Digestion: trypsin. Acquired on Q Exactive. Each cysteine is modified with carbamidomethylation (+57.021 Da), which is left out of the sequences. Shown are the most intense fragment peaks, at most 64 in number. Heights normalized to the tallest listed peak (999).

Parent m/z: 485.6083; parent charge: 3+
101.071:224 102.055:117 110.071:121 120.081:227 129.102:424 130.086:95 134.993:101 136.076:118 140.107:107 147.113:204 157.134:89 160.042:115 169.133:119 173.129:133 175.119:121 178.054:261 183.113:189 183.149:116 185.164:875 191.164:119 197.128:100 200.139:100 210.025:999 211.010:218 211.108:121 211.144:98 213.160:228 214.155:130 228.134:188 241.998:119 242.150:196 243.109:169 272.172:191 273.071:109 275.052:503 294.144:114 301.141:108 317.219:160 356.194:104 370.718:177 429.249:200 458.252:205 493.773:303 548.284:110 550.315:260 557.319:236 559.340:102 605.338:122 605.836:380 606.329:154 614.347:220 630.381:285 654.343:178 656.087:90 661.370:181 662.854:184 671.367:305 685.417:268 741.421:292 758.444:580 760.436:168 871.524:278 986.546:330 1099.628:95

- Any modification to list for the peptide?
  No, there is none to report.

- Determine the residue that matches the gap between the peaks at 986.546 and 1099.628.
  The spacing comes out at 113.082. That corresponds to leucine or isoleucine (L/I), residue mass 113.084.

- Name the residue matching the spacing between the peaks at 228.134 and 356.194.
  Gap 128.060: glutamine (Q), residue mass 128.059.

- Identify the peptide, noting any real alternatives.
  LNQIDSVKVWPR
Confidence: 0.99

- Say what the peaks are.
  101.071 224 imm. Q
102.055 117 ?
110.071 121 ?
120.081 227 ?
129.102 424 ?
130.086 95 ?
134.993 101 ?
136.076 118 ?
140.107 107 ?
147.113 204 ?
157.134 89 ?
160.042 115 ?
169.133 119 ?
173.129 133 ?
175.119 121 y1
178.054 261 ?
183.113 189 ?
183.149 116 ?
185.164 875 ?
191.164 119 ?
197.128 100 ?
200.139 100 a2
210.025 999 ?
211.010 218 ?
211.108 121 b2-17
211.144 98 ?
213.160 228 ?
214.155 130 ?
228.134 188 b2
241.998 119 ?
242.150 196 ?
243.109 169 ?
272.172 191 y2
273.071 109 ?
275.052 503 ?
294.144 114 ?
301.141 108 ?
317.219 160 ?
356.194 104 b3
370.718 177 ?
429.249 200 ?
458.252 205 y3
493.773 303 y8^2+
548.284 110 ?
550.315 260 y9^2+
557.319 236 y4
559.340 102 ?
605.338 122 y10-18^2+
605.836 380 y10-17^2+
606.329 154 ?
614.347 220 y10^2+
630.381 285 ?
654.343 178 ?
656.087 90 ?
661.370 181 ?
662.854 184 y11-17^2+
671.367 305 y11^2+
685.417 268 y5
741.421 292 ?
758.444 580 ?
760.436 168 ?
871.524 278 y7
986.546 330 y8
1099.628 95 y9

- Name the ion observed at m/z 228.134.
  What appears at m/z 228.134 is b2, namely the first 2 residues (LN), charge 1+.